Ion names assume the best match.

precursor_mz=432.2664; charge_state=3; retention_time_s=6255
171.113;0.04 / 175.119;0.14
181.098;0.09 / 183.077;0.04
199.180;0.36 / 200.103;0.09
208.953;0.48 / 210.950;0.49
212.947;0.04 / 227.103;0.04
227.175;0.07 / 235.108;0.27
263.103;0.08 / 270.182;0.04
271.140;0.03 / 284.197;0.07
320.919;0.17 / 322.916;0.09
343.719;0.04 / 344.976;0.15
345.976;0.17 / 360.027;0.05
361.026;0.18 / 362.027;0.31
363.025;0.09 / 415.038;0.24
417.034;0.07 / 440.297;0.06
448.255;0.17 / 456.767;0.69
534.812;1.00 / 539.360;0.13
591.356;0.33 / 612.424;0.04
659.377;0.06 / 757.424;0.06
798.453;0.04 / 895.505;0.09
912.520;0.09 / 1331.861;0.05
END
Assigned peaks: y1 +R at 175.119, y5^2 at 343.719, y7 +PE at 912.520, y7^2 at 456.767, y9^2 +GV at 534.812, y10^2 +L at 591.356, b2 +LL at 227.175, b3 +G at 284.197, y6-NH3 at 798.453, y7-NH3 at 895.505, y7-NH3^2 at 448.255, a2 at 199.180, int(LG) at 171.113, int(PE) at 227.103, int(LGV) at 270.182
Matches:
#1 LLGVPEEILRR 0.99
Modifications: none | Elemental formula: C58H103N17O16 | Explained intensity: 48% | Species: Aquifex aeolicus | Observed mass: 1293.777 Da

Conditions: Origin (species): Aquifex aeolicus. Sample conditions: strain: VF5; material: cells; medium: SME mineral medium with H2/CO2 and thiosulfate; time: late exponential phase; extract: soluble fraction. Digestion of the proteins employed trypsin. Spectra from Q Exactive, fragmentation method HCD.